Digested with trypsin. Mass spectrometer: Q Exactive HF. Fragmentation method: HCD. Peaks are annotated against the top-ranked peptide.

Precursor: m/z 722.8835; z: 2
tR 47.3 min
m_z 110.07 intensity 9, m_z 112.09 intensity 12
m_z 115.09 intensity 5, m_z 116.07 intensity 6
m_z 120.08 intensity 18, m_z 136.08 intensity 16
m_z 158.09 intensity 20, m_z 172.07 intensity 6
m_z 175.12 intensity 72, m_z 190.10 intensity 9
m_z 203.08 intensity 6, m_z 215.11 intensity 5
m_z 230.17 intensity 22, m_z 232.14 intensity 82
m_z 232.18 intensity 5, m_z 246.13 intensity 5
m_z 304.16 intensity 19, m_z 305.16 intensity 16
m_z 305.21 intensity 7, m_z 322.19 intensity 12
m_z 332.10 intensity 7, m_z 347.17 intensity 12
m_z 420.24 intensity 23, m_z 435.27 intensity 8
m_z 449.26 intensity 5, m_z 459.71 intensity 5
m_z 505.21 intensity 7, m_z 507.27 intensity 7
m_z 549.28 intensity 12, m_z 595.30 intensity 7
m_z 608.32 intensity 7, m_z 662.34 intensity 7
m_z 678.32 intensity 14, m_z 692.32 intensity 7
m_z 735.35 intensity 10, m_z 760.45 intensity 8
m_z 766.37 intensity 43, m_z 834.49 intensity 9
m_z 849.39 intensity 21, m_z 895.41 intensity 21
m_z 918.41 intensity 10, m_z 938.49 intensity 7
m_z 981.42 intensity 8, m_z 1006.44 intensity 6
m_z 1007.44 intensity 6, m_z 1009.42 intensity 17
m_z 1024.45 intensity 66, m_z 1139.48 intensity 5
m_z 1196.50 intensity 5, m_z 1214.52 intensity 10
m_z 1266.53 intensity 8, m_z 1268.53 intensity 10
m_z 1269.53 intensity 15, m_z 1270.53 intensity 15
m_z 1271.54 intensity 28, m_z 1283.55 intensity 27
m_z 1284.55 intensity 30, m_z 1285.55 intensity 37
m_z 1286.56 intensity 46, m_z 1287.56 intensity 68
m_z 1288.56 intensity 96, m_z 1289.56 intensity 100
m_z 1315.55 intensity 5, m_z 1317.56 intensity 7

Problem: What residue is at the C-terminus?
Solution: R (arginine).

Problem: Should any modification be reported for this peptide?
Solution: Affirmative: a TMTpro tag on the N-terminus and deamidation on N8.

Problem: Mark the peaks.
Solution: 175.12 is y1 +R, 232.14 is y2 +G, 347.17 is y3 +N(deam), 938.49 is y8, 507.27 is b2 +(tmtpro)-SD, 608.32 is b3 +T, 834.49 is b5 +IL, 158.09 is y1-NH3, 215.11 is y2-NH3, 112.09 is imm R-NH3, 136.08 is imm Y, 305.21 is cleaved tag

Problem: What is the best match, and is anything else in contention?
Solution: (tmtpro)-SDTILYTN(deam)GR
Probability correct: 99%

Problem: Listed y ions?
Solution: y1, y2, y3 and y8.